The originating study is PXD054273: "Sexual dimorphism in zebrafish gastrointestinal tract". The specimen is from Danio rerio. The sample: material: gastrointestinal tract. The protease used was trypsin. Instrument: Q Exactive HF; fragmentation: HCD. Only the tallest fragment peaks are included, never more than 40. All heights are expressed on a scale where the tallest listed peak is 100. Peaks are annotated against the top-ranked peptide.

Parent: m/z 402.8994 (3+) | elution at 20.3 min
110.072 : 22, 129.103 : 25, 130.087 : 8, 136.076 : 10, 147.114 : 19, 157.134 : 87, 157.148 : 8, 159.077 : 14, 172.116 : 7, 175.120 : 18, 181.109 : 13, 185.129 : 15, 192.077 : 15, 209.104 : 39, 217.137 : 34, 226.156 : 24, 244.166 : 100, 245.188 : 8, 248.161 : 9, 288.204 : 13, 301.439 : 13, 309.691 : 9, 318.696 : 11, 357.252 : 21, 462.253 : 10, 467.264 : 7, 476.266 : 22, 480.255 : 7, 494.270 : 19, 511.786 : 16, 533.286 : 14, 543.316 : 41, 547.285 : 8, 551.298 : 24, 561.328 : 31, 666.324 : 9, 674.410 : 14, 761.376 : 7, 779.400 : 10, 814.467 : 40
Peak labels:
H immonium: 110.072
y1-H2O: 129.103
y1-NH3: 130.087
y1: 147.114
a2: 157.134
int. GT: 159.077
int. AH-CO: 181.109
b2: 185.129
int. AH: 209.104
y2-H2O: 226.156
y2: 244.166
y3: 357.252
y9-H2O^2+: 467.264
y9^2+: 476.266
y10^2+: 511.786
b6-H2O: 533.286
y5: 543.316
b6: 551.298
y8: 814.467
ID: AIAHGTIGELPK - 0.99
Formula: C54H91N15O16 | Calculated monoisotopic mass: 1205.6768 Da | Share of listed intensity explained: 67% | Source protein: Neutral ceramidase (asah2, Q5W7F1) | Residues whose order the peaks leave open: A1-I2, G5-T6, G8-E9